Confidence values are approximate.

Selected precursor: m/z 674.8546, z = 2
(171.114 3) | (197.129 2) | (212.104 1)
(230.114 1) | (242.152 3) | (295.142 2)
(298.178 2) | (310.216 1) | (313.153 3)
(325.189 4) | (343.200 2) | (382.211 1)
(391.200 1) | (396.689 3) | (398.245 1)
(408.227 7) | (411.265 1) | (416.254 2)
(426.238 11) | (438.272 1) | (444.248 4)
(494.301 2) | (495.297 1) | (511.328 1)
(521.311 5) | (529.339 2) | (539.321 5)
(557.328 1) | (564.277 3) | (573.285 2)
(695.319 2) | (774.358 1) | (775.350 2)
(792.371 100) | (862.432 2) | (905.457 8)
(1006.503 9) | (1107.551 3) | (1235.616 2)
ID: LGATTIPMSGGSTR
Match confidence: secure, 99%
Modified residues: none
Calculated monoisotopic mass: 1347.6816 Da
Bonds covered: 8 of 13
Explained peaks: 171.114 [b2] | 212.104 [int(GAT-H2O)] | 230.114 [int(GAT)] | 242.152 [b3] | 325.189 [b4-H2O] | 343.200 [b4] | 396.689 [y8++] | 416.254 [a5] | 426.238 [b5-H2O] | 444.248 [b5] | 529.339 [a6] | 539.321 [b6-H2O] | 557.328 [b6] | 564.277 [y6] | 695.319 [y7] | 774.358 [y8-H2O] | 775.350 [y8-NH3] | 792.371 [y8] | 905.457 [y9] | 1006.503 [y10] | 1107.551 [y11] | 1235.616 [y13]

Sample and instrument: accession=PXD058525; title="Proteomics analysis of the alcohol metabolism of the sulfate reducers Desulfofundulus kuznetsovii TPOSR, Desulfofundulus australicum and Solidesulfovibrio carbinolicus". The sample was digested using trypsin. How were the spectra acquired? On Orbitrap Exploris 480, using HCD.